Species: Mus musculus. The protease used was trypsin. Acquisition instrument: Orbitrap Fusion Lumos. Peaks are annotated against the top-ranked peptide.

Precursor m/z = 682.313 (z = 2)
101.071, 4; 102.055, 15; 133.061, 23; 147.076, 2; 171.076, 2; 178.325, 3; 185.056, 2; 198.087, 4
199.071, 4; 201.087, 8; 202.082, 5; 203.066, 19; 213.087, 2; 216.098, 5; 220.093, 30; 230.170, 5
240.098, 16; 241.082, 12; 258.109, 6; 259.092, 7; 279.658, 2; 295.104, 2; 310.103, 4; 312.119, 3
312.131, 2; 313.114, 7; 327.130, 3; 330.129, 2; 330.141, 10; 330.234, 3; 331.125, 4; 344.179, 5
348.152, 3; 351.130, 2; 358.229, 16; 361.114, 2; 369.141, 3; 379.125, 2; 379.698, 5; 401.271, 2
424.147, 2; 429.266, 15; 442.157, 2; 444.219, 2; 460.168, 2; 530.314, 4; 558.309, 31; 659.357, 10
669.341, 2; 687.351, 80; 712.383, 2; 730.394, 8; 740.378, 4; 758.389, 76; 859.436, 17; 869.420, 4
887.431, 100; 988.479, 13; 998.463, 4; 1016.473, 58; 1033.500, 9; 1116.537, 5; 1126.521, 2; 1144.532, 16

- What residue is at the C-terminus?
  N (asparagine).

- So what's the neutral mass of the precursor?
  Take the m/z, subtract 1.00728, multiply what remains by 2, and you get 1362.611 Da.

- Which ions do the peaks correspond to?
    101.071 imm Q
  102.055 imm E
  133.061 y1
  198.087 int. QS-H2O
  201.087 int. AE
  202.082 y2-H2O
  203.066 y2-NH3
  216.098 int. QS
  220.093 y2
  230.170 tag ion
  240.098 int. EQ-H2O
  241.082 int. EE-H2O
  258.109 int. EQ
  259.092 int. EE
  312.119 int. AEE-H2O
  330.129 int. AEE
  330.141 y3-H2O
  330.234 a1
  331.125 y3-NH3
  348.152 y3
  358.229 b1
  401.271 a2
  429.266 b2
  460.168 y4-NH3
  530.314 a3
  558.309 b3
  659.357 a4
  669.341 b4-H2O
  687.351 b4
  730.394 a5
  740.378 b5-H2O
  758.389 b5
  859.436 a6
  869.420 b6-H2O
  887.431 b6
  988.479 a7
  998.463 b7-H2O
  1016.473 b7
  1116.537 a8
  1126.521 b8-H2O
  1144.532 b8

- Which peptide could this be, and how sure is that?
  (tmt)-QAEEAEEQSN - secure

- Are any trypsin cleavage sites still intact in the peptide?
  It has none.

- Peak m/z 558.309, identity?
  m/z 558.309 = b3; the first 3 residues (QAE), charge 1+.